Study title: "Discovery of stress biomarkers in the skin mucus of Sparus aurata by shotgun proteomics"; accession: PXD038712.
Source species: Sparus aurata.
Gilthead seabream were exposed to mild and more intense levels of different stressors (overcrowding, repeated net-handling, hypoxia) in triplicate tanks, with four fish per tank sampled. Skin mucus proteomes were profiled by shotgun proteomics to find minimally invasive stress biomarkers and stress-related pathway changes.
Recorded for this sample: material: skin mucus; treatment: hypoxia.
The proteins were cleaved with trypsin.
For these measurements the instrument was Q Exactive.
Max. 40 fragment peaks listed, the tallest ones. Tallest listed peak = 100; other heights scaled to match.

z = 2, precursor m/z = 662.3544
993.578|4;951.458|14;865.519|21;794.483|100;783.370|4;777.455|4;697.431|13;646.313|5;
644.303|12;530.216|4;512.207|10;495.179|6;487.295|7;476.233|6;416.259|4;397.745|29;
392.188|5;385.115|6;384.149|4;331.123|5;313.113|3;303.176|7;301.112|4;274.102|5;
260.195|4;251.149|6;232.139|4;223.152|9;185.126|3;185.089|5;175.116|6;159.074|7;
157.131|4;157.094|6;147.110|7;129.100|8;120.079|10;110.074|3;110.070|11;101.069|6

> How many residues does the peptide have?
A total of 14 residues.

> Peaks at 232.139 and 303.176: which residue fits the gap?
Taking the difference yields 71.037, in agreement with alanine (A), residue mass 71.037.

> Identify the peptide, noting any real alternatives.
GTGDQAPPIAIAGR, secure, 99%

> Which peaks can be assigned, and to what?
- 794.483: y8
- 397.745: y8^2+
- 865.519: y9
- 697.431: y7
- 512.207: b6-H2O
- 487.295: y5
- 303.176: y3
- 159.074: b2
- 101.069: imm(Q)
- 175.116: y1
- 331.123: b4
- 274.102: internal TGD
- 157.131: internal IA-CO
- 301.112: internal GDQ
- 416.259: y4
- 993.578: y10
- 777.455: y8-NH3
- 530.216: b6
- 232.139: y2
- 185.126: internal IA
- 313.113: b4-H2O

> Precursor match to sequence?
Compared with the calculated m/z (662.3544), the error amounts to 0.0 ppm.

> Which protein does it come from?
Serine peptidase inhibitor, Kunitz type 1 b (LOC115573527, A0A671TUN6), residues 136 to 149.

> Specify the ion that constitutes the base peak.
m/z 794.483 is due to y8, that is, the last 8 residues (PPIAIAGR), charge 1+.